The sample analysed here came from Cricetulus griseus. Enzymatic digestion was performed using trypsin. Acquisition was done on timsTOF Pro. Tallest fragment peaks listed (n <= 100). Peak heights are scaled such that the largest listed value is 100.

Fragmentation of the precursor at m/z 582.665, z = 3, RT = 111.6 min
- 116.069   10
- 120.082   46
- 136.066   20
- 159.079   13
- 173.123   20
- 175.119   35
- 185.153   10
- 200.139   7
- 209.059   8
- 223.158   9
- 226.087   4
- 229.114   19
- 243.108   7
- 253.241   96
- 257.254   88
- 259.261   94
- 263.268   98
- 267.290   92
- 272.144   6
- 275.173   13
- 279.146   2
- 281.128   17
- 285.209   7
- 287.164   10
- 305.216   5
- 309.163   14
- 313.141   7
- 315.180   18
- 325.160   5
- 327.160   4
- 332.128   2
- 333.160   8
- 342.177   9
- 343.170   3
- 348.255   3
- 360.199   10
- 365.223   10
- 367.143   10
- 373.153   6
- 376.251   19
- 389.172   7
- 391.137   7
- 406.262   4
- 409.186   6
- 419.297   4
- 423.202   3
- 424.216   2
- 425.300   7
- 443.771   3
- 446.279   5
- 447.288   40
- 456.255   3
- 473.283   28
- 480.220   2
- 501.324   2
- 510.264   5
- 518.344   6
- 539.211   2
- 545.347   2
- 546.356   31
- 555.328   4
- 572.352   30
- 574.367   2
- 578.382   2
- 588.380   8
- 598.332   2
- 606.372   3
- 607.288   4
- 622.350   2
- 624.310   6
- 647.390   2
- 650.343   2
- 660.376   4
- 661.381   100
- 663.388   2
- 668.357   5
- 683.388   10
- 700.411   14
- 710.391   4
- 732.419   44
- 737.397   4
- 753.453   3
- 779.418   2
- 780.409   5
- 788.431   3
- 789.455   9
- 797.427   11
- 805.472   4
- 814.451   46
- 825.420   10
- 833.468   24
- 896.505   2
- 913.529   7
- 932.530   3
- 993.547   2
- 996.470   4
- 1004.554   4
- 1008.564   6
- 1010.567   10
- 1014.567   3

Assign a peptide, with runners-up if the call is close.
(tmtpro)-AAVDATVNQVLANR, confident

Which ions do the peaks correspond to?
661.38 b4, 814.45 y7, 732.42 b5, 447.29 b2, 175.12 y1, 546.36 b3, 572.35 y5, 473.28 y4, 833.47 b6, 376.25 b1, 700.41 y6, 797.43 y7-17, 360.20 y3, 683.39 y6-17, 342.18 int(VNQ), 913.53 y8, 305.22 tag ion, 419.30 a2, 805.47 a6, 555.33 y5-17, 348.26 a1, 1014.57 y9, 343.17 y3-17, 456.26 y4-17, 932.53 b7

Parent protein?
Protein disulfide-isomerase A6 (Pdia6, A0A8C2MCQ6), residues 223 to 236; number of other genes with the same peptide: 1.

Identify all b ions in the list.
b1, b2, b3, b4, b5, b6 and b7.

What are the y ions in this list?
y1, y3, y4, y5, y6, y7, y8 and y9.